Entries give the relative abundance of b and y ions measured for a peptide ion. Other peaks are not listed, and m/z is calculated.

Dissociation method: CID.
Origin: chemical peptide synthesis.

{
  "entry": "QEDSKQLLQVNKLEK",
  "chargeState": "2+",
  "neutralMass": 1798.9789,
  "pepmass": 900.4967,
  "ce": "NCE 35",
  "mz_values": [389.24, 517.33, 631.38, 706.38, 714.43, 730.45, 762.92, 771.95, 827.44, 829.41, 836.47, 858.50, 942.49, 971.59, 1084.67, 1169.62, 1212.73, 1427.86],
  "intensity_values": [83, 83, 333, 83, 833, 333, 83, 333, 1000, 167, 417, 500, 167, 417, 500, 83, 333, 167],
  "ion": ["y3", "y4", "y5", "b12^2", "y12^2", "y6", "b13^2", "y13^2", "b14^2", "b7", "y14^2", "y7", "b8", "y8", "y9", "b10", "y10", "y12"]
}

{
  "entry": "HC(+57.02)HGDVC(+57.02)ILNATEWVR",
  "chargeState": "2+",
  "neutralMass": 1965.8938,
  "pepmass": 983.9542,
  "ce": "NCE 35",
  "mz_values": [298.10, 435.16, 460.27, 492.18, 589.31, 607.20, 639.28, 689.80, 690.36, 706.27, 738.37, 754.32, 761.39, 835.41, 847.36, 866.30, 875.44, 896.90, 915.42, 988.52, 1092.47, 1101.61, 1206.51, 1261.64, 1277.55, 1360.70, 1475.73, 1507.64, 1532.75, 1669.81, 1693.72, 1792.79],
  "intensity_values": [194, 42, 111, 14, 83, 222, 14, 28, 139, 181, 14, 28, 125, 1000, 42, 69, 292, 14, 472, 69, 139, 139, 56, 375, 69, 431, 97, 69, 444, 472, 14, 56],
  "ion": ["b2", "b3", "y3", "b4", "y4", "b5", "b11^2", "b12^2", "y5", "b6", "y12^2", "b13^2", "y6", "y14^2", "b14^2", "b7", "y7", "b15^2", "y15^2", "y8", "b9", "y9", "b10", "y10", "b11", "y11", "y12", "b13", "y13", "y14", "b14", "b15"]
}

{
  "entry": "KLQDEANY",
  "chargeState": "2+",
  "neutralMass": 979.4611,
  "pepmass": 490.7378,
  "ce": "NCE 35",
  "mz_values": [182.08, 242.19, 243.14, 296.12, 343.18, 367.16, 370.24, 400.20, 485.27, 611.23, 614.31, 685.35, 739.29, 799.39, 852.37],
  "intensity_values": [480, 40, 20, 240, 20, 100, 280, 80, 10, 180, 190, 420, 80, 1000, 10],
  "ion": ["y1", "b2", "b4^2", "y2", "b6^2", "y3", "b3", "b7^2", "b4", "y5", "b5", "b6", "y6", "b7", "y7"]
}

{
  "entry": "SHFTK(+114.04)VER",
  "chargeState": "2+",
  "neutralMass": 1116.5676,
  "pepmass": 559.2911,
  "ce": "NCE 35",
  "mz_values": [175.12, 225.10, 304.16, 372.17, 403.23, 447.25, 472.24, 473.21, 515.78, 645.37, 715.35, 746.42, 814.42, 893.48, 943.46],
  "intensity_values": [40, 490, 50, 240, 120, 30, 30, 60, 230, 110, 40, 410, 40, 1000, 70],
  "ion": ["y1", "b2", "y2", "b3", "y3", "y6^2", "b7^2", "b4", "y7^2", "y4", "b5", "y5", "b6", "y6", "b7"]
}

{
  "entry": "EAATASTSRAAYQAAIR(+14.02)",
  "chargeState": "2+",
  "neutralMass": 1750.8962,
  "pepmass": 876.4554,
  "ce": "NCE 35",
  "mz_values": [272.12, 302.22, 373.26, 444.21, 473.73, 517.30, 531.24, 560.81, 572.35, 590.78, 611.34, 632.29, 654.85, 690.33, 719.32, 725.85, 735.41, 740.90, 776.42, 782.39, 806.45, 811.93, 946.46, 1017.50, 1033.59, 1120.62, 1180.56, 1221.67, 1308.70, 1379.74, 1450.69, 1563.78],
  "intensity_values": [10, 20, 40, 40, 10, 20, 10, 50, 50, 30, 30, 20, 110, 80, 10, 40, 120, 30, 20, 10, 190, 1000, 40, 140, 10, 20, 110, 20, 100, 100, 230, 390],
  "ion": ["b3", "y2", "y3", "b5", "b10^2", "y9^2", "b6", "y10^2", "y5", "b12^2", "y11^2", "b7", "y12^2", "b14^2", "b8", "b15^2", "y6", "y14^2", "y15^2", "b16^2", "y7", "y16^2", "b10", "b11", "y9", "y10", "b12", "y11", "y12", "y13", "b15", "b16"]
}

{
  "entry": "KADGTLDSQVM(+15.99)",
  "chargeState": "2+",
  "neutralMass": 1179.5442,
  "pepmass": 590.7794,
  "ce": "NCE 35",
  "mz_values": [166.05, 200.14, 265.12, 315.17, 372.19, 393.18, 394.69, 458.72, 473.24, 480.21, 508.26, 701.35, 708.32, 788.38, 809.37, 866.39, 916.44, 981.42, 1015.51],
  "intensity_values": [30, 20, 340, 50, 10, 40, 10, 30, 120, 200, 110, 290, 110, 80, 20, 30, 480, 60, 1000],
  "ion": ["y1", "b2", "y2", "b3", "b4", "y3", "b8^2", "b9^2", "b5", "y4", "b10^2", "b7", "y6", "b8", "y7", "y8", "b9", "y9", "b10"]
}

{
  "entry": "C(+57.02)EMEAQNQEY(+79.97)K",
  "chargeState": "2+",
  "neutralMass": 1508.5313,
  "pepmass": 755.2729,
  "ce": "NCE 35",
  "mz_values": [290.08, 390.14, 421.12, 480.69, 519.19, 545.22, 550.16, 610.74, 621.20, 647.24, 675.26, 761.29, 863.30, 889.35, 960.38, 991.36, 1089.42, 1120.40, 1220.47, 1349.51, 1363.43],
  "intensity_values": [260, 310, 360, 20, 200, 40, 490, 180, 260, 120, 50, 110, 90, 90, 1000, 100, 420, 130, 560, 20, 50],
  "ion": ["b2", "y2", "b3", "y7^2", "y3", "y8^2", "b4", "y9^2", "b5", "y4", "y10^2", "y5", "b7", "y6", "y7", "b8", "y8", "b9", "y9", "y10", "b10"]
}